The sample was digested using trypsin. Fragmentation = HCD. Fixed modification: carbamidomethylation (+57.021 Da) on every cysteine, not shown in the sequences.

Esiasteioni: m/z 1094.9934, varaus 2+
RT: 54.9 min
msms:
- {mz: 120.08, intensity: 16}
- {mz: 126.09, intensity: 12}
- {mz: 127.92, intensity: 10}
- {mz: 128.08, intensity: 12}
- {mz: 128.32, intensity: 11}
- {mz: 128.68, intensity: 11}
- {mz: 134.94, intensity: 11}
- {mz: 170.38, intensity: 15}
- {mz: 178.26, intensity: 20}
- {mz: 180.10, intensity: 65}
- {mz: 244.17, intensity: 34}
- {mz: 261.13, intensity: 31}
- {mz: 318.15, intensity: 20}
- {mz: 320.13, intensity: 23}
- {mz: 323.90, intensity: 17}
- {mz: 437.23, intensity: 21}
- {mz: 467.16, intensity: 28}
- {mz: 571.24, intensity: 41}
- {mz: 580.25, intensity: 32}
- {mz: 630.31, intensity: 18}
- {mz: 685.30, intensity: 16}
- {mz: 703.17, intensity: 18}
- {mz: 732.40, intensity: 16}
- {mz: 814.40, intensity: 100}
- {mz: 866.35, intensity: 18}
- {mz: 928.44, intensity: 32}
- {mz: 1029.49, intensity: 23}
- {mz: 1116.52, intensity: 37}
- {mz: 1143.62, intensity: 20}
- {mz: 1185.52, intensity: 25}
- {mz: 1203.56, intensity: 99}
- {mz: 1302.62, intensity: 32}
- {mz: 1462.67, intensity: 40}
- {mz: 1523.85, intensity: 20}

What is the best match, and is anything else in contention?
  IM[Oxidation]GFDFCVSSTNPSEQEPK [0.99]

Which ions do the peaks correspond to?
m/z 120.08: imm F
m/z 244.17: y2
m/z 261.13: b2
m/z 318.15: b3
m/z 320.13: GFD internal
m/z 467.16: M[Oxidation]GFD internal
m/z 571.24: PSEQE internal
m/z 580.25: b5
m/z 630.31: y5
m/z 814.40: y7
m/z 928.44: y8
m/z 1029.49: y9
m/z 1116.52: y10
m/z 1185.52: y11-18
m/z 1203.56: y11
m/z 1302.62: y12
m/z 1462.67: y13

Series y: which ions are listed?
y2, y5, y7, y8, y9, y10, y11, y12 and y13.